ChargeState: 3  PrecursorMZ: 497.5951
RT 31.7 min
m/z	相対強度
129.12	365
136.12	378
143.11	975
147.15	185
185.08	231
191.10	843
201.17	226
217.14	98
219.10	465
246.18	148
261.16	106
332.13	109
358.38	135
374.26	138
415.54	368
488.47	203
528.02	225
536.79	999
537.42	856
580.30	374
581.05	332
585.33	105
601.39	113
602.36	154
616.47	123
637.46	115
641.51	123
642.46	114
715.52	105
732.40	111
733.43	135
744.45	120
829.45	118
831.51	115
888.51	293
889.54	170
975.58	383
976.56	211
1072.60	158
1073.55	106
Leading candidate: SMLSPSGSCGPIKVK [confident]
Mods: none
Formula: C63H111N17O20S2
Error: +0.1 ppm
Backbone bonds with an ion: 11 of 14
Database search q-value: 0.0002
Source protein: General transcription factor II-I (Gtf2i, Q9ESZ8)
Taxon: Mus musculus
Neutral mass: 1489.763 Da
Order not shown by the fragments: S1-M2, G10-I12
Explained peaks: y1 (147.15), y2 (246.18), y3 (374.26), y6 (641.51), y7 (744.45), y8 (831.51), y9 (888.51), y10 (975.58), y10++ (488.47), y11 (1072.60), y11++ (536.79), y11+++ (358.38), y12++ (580.30), b2 (219.10), b3 (332.13), y1-H2O (129.12), y11-H2O++ (528.02), b6-H2O (585.33), a2 (191.10), y9 M+1 (889.54), y10 M+1 (976.56), y11 M+1 (1073.55)

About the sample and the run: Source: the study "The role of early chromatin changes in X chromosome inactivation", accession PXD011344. In terms of species, the sample is from Mus musculus. Conditions of this sample: strain: TX1072 female embryonic stem cell line or derived clone; material: embryonic stem cell nuclear extract; extract: anti-FLAG immunoprecipitation, on-bead digest. Proteins were cut into peptides with trypsin. Spectra were recorded on Orbitrap Fusion using HCD fragmentation. Fragments were measured at unit resolution, so match them within 0.5 m/z.